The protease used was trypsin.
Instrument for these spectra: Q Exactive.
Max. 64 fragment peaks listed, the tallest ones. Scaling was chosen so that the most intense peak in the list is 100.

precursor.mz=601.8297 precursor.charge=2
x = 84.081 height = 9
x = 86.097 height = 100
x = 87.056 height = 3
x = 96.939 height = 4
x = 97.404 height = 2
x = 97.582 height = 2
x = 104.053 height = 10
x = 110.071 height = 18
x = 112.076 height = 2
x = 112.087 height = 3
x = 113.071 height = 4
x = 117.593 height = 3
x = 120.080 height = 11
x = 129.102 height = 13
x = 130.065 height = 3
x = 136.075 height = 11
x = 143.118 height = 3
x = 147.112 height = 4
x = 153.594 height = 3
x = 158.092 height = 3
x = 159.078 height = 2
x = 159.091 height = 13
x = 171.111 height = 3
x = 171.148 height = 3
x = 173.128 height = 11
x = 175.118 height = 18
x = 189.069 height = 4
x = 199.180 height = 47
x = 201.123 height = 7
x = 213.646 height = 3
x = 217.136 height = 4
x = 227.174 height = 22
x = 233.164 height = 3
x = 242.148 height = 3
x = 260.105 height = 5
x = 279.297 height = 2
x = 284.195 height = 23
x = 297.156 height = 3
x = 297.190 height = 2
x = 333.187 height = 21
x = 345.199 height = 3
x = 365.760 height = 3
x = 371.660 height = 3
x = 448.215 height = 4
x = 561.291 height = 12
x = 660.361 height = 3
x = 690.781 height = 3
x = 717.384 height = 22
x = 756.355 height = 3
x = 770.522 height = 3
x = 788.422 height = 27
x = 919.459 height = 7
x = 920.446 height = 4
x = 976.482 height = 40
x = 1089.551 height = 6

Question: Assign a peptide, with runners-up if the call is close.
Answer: {"ILGMAGVLDSAR": "near certain"}

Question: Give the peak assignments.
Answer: [(86.097, "imm. L/I"), (104.053, "imm. M"), (112.087, "imm. R-NH3"), (143.118, "int LG-CO"), (158.092, "y1-NH3"), (171.111, "int LG"), (175.118, "y1"), (189.069, "int GM"), (199.180, "a2"), (227.174, "b2"), (260.105, "int GMA"), (284.195, "b3"), (333.187, "y3"), (448.215, "y4"), (561.291, "y5"), (660.361, "y6"), (717.384, "y7"), (788.422, "y8"), (919.459, "y9"), (976.482, "y10")]